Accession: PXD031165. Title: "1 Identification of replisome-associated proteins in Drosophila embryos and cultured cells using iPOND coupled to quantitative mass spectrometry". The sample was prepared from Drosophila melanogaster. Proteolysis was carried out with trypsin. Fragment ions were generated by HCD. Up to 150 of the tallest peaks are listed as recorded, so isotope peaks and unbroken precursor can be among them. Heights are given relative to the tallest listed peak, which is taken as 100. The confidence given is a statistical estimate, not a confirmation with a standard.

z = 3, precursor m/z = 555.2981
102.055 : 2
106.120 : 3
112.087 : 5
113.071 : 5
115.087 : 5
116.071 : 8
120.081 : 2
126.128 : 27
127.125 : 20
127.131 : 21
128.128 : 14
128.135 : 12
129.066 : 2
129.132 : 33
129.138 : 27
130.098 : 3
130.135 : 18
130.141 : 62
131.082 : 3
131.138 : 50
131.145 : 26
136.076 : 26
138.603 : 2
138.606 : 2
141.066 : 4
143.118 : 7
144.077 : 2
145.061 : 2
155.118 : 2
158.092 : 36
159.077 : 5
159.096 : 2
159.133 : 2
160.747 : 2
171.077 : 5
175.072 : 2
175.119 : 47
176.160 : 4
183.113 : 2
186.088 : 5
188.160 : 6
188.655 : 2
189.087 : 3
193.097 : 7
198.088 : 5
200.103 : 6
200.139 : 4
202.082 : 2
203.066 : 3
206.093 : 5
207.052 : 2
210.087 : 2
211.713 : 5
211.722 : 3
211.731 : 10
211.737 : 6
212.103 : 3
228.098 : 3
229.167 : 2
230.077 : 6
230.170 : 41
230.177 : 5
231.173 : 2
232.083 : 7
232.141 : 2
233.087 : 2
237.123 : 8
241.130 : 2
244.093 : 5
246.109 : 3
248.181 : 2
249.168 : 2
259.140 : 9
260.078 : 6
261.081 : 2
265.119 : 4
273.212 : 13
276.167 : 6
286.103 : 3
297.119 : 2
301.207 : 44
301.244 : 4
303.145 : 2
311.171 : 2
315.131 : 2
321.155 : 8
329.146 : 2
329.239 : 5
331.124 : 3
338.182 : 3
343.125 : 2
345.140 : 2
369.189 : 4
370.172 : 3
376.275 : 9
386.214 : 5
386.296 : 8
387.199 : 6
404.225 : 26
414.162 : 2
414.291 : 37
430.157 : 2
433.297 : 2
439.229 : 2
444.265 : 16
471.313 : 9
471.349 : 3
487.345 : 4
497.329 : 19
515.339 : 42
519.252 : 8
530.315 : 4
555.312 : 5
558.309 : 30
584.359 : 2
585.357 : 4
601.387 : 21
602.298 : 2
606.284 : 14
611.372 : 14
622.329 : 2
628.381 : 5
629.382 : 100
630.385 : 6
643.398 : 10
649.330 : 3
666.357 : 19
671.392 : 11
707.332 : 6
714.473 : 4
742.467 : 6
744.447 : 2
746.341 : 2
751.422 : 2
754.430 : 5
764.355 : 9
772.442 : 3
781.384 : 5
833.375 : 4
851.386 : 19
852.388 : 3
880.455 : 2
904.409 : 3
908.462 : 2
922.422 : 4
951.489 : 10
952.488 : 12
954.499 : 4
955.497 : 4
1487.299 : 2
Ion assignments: Imm-R-NH3 112.087, tag reporter 126.128, tag reporter 127.125, tag reporter 127.131, tag reporter 128.128, tag reporter 128.135, tag reporter 129.132, tag reporter 129.138, tag reporter 130.135, tag reporter 130.141, internal AS-CO 131.082, tag reporter 131.138, tag reporter 131.145, internal AS-H2O 141.066, internal SG 145.061, y1-NH3+ 158.092, internal AS 159.077, y1-NH3+ iso1 159.096, internal TS-H2O 171.077, internal SD-CO 175.072, y1+ 175.119, internal TS 189.087, internal SD 203.066, internal SGT-H2O 228.098, cleaved tag 230.170, cleaved tag iso1 231.173, internal DQ 244.093, internal SGT 246.109, y2-NH3+ 259.140, a1+ 273.212, y2+ 276.167, b1+ 301.207, internal SDQ 331.124, internal DQT 345.140, y3-H2O+ 386.214, a2+ 386.296, y3-NH3+ 387.199, y3+ 404.225, b2+ 414.291, a3+ 487.345, b3-H2O+ 497.329, b3+ 515.339, y4+ 519.252, a4+ 601.387, y5+ 606.284, b4-H2O+ 611.372, b4+ 629.382, b4+ iso1 630.385, y6+ 707.332, a5+ 714.473, b5+ 742.467, y7-H2O+ 746.341, y7+ 764.355, y8-H2O+ 833.375, y8+ 851.386, y8+ iso1 852.388, y9-H2O+ 904.409, y9+ 922.422
Peptide: [TMT6plex]-ALTNIASGTSDQTR
Confidence: 99%
Bond coverage: 13 of 13
Protein's organism: Drosophila melanogaster
Neutral mass: 1662.872 Da
Specificity: one end was not made by the enzyme
Order not shown by the fragments: none